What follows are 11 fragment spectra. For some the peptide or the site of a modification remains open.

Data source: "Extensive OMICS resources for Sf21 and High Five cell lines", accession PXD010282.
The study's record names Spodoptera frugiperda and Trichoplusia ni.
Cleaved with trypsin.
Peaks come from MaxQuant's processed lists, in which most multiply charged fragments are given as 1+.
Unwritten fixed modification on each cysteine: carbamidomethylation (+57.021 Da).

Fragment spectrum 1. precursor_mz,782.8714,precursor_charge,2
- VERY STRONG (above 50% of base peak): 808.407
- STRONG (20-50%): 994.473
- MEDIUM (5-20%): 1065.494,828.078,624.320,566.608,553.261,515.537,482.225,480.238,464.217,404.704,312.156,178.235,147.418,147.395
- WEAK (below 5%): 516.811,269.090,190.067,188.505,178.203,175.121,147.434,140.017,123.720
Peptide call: [-17.0265]-QLSSTAGEPSPSQHR
Probability: 90%
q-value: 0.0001
Order not shown by the fragments: Q1-S3, S4-T5, G7-E8, P9-S10, P11-H14
Peak annotations: 175.121 = y1; 312.156 = b3; 404.704 = y7^2; 482.225 = b5-H2O; 553.261 = b6-H2O; 624.320 = y5; 808.407 = y7; 994.473 = y9; 1065.494 = y10

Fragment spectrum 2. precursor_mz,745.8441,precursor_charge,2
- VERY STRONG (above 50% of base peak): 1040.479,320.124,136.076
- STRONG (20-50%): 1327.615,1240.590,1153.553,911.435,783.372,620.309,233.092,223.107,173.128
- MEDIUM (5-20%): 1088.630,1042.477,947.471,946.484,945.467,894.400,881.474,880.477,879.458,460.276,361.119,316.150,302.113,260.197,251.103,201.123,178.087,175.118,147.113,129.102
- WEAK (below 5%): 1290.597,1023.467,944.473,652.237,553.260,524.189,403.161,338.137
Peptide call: YSSIEQYCAELK
Probability: 99%
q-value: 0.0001
Order not shown by the fragments: A9-E10
Peak annotations: 129.102 = y1-H2O; 136.076 = immonium Y; 147.113 = y1; 173.128 = int. SI-CO; 201.123 = int. SI; 223.107 = a2; 233.092 = b2-H2O; 251.103 = b2; 260.197 = y2; 320.124 = b3-H2O; 338.137 = b3; 361.119 = int. CAE; 460.276 = y4; 620.309 = y5; 783.372 = y6; 894.400 = y7-NH3; 911.435 = y7; 1040.479 = y8; 1153.553 = y9; 1240.590 = y10; 1327.615 = y11

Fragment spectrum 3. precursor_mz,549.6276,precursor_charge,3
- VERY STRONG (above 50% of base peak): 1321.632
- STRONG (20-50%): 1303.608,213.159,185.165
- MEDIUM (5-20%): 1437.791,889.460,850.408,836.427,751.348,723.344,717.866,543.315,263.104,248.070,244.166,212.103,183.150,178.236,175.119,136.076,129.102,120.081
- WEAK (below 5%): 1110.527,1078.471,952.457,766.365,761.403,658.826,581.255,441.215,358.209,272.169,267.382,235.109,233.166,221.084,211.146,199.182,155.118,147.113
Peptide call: VLIPNNQELMHNPK
Probability: 50%
Could also be: VLLPNNQELMHNPK (prob. 35%)
The I/L forms fit the peaks equally well.
Peak annotations, assuming the first: 129.102 = y1-H2O; 147.113 = y1; 183.150 = int. IP-CO; 185.165 = a2; 211.146 = int. IP; 212.103 = int. PN; 213.159 = b2; 244.166 = y2; 358.209 = y3; 441.215 = y11^3; 717.866 = y12^2; 1110.527 = y9; 1321.632 = y11

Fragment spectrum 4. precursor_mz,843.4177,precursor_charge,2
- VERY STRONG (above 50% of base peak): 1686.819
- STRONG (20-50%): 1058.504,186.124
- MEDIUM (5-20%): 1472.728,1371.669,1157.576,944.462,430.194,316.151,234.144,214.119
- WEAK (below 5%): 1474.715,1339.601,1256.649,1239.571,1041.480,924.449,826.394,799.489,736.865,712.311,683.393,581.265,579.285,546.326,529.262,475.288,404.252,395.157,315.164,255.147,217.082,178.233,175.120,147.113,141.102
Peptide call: NVTDVVNTCHAAGISK
Probability: 99%
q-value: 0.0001
Order not shown by the fragments: N1-V2, T8-C9
Peak annotations: 147.113 = y1; 186.124 = a2; 214.119 = b2; 217.082 = int. TD; 234.144 = y2; 315.164 = b3; 316.151 = int. VTD; 404.252 = y4; 430.194 = b4; 475.288 = y5; 529.262 = b5; 546.326 = y6; 579.285 = y11^2; 683.393 = y7; 736.865 = y14^2; 826.394 = b8-NH3; 944.462 = y9; 1041.480 = y10-NH3; 1058.504 = y10; 1157.576 = y11; 1256.649 = y12; 1339.601 = b13; 1371.669 = y13; 1472.728 = y14

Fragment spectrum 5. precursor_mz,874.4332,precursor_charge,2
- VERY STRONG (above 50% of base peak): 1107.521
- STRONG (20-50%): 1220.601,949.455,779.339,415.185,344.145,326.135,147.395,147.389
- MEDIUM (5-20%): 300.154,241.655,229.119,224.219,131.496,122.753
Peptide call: EVDALIASGISEEEASK
Probability: 90%
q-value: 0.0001
Order not shown by the fragments: E1-V2, A7-S8, G9-I10, S11-K17
Peak annotations: 229.119 = b2; 300.154 = int. DAL; 326.135 = b3-H2O; 344.145 = b3; 415.185 = b4; 779.339 = y7; 949.455 = y9; 1107.521 = y11; 1220.601 = y12

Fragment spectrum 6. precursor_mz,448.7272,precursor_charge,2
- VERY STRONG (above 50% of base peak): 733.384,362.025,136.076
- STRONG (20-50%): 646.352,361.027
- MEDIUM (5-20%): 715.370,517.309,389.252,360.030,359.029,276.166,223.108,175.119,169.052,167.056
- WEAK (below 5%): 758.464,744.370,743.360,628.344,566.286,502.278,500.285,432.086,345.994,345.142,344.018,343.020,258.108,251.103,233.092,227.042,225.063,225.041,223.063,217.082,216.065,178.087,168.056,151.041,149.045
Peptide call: YSEQLTR
Probability: 99%
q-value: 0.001
Order not shown by the fragments: none
Peak annotations: 136.076 = immonium Y; 175.119 = y1; 217.082 = int. SE; 223.108 = a2; 233.092 = b2-H2O; 251.103 = b2; 258.108 = int. EQ; 276.166 = y2; 345.142 = int. SEQ; 389.252 = y3; 500.285 = y4-NH3; 517.309 = y4; 628.344 = y5-H2O; 646.352 = y5; 715.370 = y6-H2O; 733.384 = y6

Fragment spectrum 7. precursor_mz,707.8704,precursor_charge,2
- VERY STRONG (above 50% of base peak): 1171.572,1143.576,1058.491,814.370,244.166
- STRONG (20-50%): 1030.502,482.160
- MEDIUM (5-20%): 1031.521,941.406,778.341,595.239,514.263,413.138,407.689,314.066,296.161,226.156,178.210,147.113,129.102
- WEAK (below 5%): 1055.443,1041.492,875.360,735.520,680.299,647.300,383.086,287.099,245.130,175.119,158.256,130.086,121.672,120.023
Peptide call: RIEDNGEPFLPK
Probability: 90%
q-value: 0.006
Order not shown by the fragments: R1-D4, N5-E7, P8-F9
Peak annotations: 129.102 = y1-H2O; 130.086 = y1-NH3; 147.113 = y1; 226.156 = y2-H2O; 244.166 = y2; 245.130 = int. PF; 287.099 = int. DNG; 407.689 = b7^2; 514.263 = b4; 814.370 = b7; 1030.502 = a9; 1058.491 = b9; 1143.576 = a10; 1171.572 = b10

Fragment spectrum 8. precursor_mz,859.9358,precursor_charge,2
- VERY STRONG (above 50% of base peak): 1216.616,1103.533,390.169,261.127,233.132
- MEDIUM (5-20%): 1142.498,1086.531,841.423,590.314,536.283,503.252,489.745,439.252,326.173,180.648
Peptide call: M[+15.9949]LEIIGNENVNLSEK
Probability: 90%
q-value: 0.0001
Order not shown by the fragments: M1-L2, G6-V10, N11-K15
Peak annotations: 233.132 = a2; 261.127 = b2; 326.173 = b3-CH4SO; 390.169 = b3; 439.252 = b4-CH4SO; 503.252 = b4; 590.314 = y5; 1103.533 = y10; 1216.616 = y11

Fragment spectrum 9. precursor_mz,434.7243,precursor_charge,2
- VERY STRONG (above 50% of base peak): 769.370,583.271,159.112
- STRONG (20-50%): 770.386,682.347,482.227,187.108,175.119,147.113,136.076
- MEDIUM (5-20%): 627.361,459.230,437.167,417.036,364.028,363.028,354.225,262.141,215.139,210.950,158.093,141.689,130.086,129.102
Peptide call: VSVTGYDK
Probability: 99%
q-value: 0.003
Order not shown by the fragments: G5-Y6
Peak annotations: 129.102 = y1-H2O; 130.086 = y1-NH3; 136.076 = immonium Y; 147.113 = y1; 159.112 = a2; 187.108 = b2; 262.141 = y2; 437.167 = int. TGYD; 482.227 = y4; 583.271 = y5; 682.347 = y6; 769.370 = y7

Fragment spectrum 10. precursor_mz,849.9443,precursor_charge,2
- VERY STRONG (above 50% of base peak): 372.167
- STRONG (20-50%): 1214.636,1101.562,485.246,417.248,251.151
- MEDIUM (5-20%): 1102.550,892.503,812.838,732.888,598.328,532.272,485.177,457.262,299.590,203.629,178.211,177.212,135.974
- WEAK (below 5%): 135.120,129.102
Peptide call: YAHLIGQEAAIDAAQK
Probability: 90%
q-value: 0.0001
Order not shown by the fragments: Y1-A2, G6-I11, A13-K16
Peak annotations: 129.102 = y1-H2O; 251.151 = int. HL; 372.167 = b3; 417.248 = y4; 485.246 = b4; 532.272 = y5; 598.328 = b5; 732.888 = y14^2; 1101.562 = y11; 1214.636 = y12

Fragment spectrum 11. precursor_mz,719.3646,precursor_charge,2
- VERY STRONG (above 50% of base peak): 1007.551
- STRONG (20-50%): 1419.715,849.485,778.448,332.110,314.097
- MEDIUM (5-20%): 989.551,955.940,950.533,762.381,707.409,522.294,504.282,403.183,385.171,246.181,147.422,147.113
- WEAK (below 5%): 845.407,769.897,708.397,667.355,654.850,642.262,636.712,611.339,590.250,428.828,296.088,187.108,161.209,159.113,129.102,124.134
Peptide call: ESDVGTAAGKFEVK
Probability: 99%
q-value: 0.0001
Order not shown by the fragments: S2-D3, G9-K10, F11-E12
Peak annotations: 129.102 = y1-H2O; 147.113 = y1; 246.181 = y2; 314.097 = b3-H2O; 332.110 = b3; 504.282 = y10^2; 522.294 = y4; 654.850 = y13^2; 707.409 = y6; 778.448 = y7; 849.485 = y8; 950.533 = y9; 989.551 = y10-H2O; 1007.551 = y10